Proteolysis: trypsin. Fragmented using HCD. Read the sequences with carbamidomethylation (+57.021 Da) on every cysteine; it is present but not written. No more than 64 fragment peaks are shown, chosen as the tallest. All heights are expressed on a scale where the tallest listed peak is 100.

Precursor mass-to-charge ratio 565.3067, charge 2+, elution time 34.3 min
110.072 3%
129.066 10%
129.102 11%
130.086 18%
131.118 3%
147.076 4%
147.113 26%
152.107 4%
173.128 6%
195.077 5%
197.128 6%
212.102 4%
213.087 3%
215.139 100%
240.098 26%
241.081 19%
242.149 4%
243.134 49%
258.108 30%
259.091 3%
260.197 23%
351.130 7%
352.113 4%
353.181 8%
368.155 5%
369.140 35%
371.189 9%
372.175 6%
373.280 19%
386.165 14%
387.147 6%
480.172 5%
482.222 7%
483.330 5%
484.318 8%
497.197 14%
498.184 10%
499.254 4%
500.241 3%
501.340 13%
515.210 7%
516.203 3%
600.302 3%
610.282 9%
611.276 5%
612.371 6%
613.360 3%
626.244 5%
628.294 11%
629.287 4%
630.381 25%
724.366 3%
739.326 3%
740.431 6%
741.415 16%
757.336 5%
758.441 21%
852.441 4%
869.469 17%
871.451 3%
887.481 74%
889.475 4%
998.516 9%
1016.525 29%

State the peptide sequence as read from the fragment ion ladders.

The precursor at m/z 565.3067, charge 2+, has a neutral mass of 1128.599 Da.

Reading from the C-terminal end, the y series starts at water plus a proton (19.018):
y1 147.113: +128.095 = K
y2 260.197: +113.084 = L/I
y3 373.280: +113.083 = L/I
y4 501.340: +128.060 = Q
y5 630.381: +129.041 = E
y6 758.441: +128.060 = Q
y7 887.481: +129.040 = E
y8 1016.525: +129.044 = a gap consistent with E
Going from the last y ion to the whole peptide (MH+): 113.08 = L/I

b series, reading in from the N-terminus, initial value a proton (1.007):
b2 243.134: +242.127 = possibly E + L/I, or K + N (order not shown)
b3 372.175: +129.041 = E
b 757.336: +385.161 = residues not identified by this step
From the final b ion to the full peptide (MH+, water subtracted): 354.26 = residues not identified by this step

Combined: L{129.044}EQEQLLK. These steps give only the mass of each gap. Each L may be isoleucine.

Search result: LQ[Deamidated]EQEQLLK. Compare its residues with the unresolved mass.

Q[Deamidated] accounts for the 129.044 gap (calc. 129.043).
Whole peptide: calculated 1128.603 Da, measured 1128.599.

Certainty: 99%
Fragment ions:
m/z 147.113: y1
m/z 260.197: y2
m/z 373.280: y3
m/z 501.340: y4
m/z 630.381: y5
m/z 758.441: y6
m/z 887.481: y7
m/z 1016.525: y8
m/z 243.134: b2
m/z 372.175: b3
m/z 757.336: b6
m/z 129.102: y1-H2O
m/z 130.086: y1-NH3
m/z 483.330: y4-H2O
m/z 612.371: y5-H2O
m/z 613.360: y5-NH3
m/z 740.431: y6-H2O
m/z 741.415: y6-NH3
m/z 869.469: y7-H2O
m/z 998.516: y8-H2O
m/z 482.222: b4-H2O
m/z 739.326: b6-H2O
m/z 215.139: a2
m/z 240.098: int. EQ-H2O
m/z 241.081: int. Q[Deamidated]E-H2O
m/z 242.149: int. QL
m/z 258.108: int. EQ
m/z 259.091: int. Q[Deamidated]E
m/z 353.181: int. EQL-H2O
m/z 368.155: int. QEQ-H2O
m/z 369.140: int. Q[Deamidated]EQ-H2O
m/z 371.189: int. EQL
m/z 386.165: int. QEQ
m/z 387.147: int. Q[Deamidated]EQ
m/z 499.254: int. QEQL
m/z 515.210: int. EQEQ